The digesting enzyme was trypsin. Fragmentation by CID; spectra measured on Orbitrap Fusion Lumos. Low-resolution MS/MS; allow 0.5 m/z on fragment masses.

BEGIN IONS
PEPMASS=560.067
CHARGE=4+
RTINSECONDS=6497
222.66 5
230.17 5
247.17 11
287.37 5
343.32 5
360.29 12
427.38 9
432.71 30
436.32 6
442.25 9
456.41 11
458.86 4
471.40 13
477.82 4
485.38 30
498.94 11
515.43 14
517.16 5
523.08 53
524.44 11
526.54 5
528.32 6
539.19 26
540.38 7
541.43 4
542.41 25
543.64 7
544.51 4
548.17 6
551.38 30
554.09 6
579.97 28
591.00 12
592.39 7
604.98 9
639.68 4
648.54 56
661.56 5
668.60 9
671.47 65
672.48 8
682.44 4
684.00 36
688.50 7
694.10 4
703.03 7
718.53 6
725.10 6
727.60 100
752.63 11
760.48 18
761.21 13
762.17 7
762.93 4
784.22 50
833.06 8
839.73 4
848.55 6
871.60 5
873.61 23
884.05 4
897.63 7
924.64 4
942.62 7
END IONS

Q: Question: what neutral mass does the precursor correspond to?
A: The value is 2236.239 Da, the product of (m/z − 1.00728) and 4.

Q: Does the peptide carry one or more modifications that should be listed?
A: Yes, as follows: a TMT 6/10/11-plex tag on the N-terminus.

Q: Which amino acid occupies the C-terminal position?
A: Arginine, written R.

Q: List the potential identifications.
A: (+229.16)-IQAEISAHELTLEELRR
Confidence: confident
Next best: -

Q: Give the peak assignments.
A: b1 at 343.32, y10+++ at 432.71, y11+++ at 456.41, b2 at 471.40, y12+++ at 485.38, y8++ at 515.43, y13+++ at 523.08, b3-H2O at 524.44, b3 at 542.41, y9++ at 579.97, b9++ at 604.98, y10++ at 648.54, b10++ at 661.56, b4 at 671.47, b4 iso1 at 672.48, y11++ at 684.00, y12++ at 727.60, y13++ at 784.22, b13++ at 833.06, y14++ at 848.55, b6 at 871.60, y15++ at 884.05, b14++ at 897.63, b7-H2O at 924.64, b7 at 942.62